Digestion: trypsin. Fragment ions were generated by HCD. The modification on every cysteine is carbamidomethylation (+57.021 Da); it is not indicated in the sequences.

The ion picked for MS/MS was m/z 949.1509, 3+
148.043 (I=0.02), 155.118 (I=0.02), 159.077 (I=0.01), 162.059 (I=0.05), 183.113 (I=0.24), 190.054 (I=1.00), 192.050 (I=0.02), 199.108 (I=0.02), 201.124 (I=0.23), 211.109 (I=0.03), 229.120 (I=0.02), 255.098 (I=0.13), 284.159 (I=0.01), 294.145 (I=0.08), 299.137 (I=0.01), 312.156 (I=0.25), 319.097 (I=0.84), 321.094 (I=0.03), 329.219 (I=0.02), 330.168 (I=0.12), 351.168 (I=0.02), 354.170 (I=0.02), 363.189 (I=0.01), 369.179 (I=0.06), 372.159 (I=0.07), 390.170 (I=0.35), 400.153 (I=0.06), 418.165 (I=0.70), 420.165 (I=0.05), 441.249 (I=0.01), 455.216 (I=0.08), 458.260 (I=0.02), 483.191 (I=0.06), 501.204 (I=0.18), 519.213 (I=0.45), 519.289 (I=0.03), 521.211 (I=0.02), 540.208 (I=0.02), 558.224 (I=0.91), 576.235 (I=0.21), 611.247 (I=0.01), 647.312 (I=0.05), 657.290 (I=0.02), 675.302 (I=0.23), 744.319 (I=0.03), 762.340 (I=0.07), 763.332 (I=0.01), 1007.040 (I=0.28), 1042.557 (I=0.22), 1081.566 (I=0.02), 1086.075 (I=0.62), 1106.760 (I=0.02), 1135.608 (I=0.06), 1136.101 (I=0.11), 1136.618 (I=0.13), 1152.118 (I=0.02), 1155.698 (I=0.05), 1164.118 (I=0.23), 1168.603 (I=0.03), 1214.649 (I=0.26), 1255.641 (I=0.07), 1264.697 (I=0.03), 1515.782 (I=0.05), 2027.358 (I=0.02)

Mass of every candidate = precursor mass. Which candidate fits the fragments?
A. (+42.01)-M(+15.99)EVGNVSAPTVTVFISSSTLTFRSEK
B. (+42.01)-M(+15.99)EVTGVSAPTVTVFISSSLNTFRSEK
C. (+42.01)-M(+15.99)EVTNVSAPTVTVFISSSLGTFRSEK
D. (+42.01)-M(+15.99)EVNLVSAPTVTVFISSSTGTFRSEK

The answer is B, (+42.01)-M(+15.99)EVTGVSAPTVTVFISSSLNTFRSEK. Count of matched b and y ions: 6 for A, 19 for B, 8 for C and 6 for D.

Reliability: 99%
Peak assignments:
y3	363.189
y4	519.289
y9	1081.566
y10	1168.603
y11	1255.641
y13	1515.782
y18++	1007.040
y19++	1042.557
y20++	1086.075
y21++	1135.608
y22++	1164.118
y23++	1214.649
b1	190.054
b2	319.097
b3	418.165
b4	519.213
b5	576.235
b6	675.302
b7	762.340
b2-CH4SO	255.098
b3-CH4SO	354.170
b3-H2O	400.153
b4-CH4SO	455.216
b4-H2O	501.204
b5-H2O	558.224
b6-H2O	657.290
b7-H2O	744.319
a1	162.059
a3	390.170
a6	647.312
internal-TG	159.077
internal-VT-H2O	183.113
internal-PT	199.108
internal-VT	201.124
internal-EV-H2O	211.109
internal-EV	229.120
internal-EVT-H2O	312.156
internal-EVT	330.168
y21++ iso1	1136.101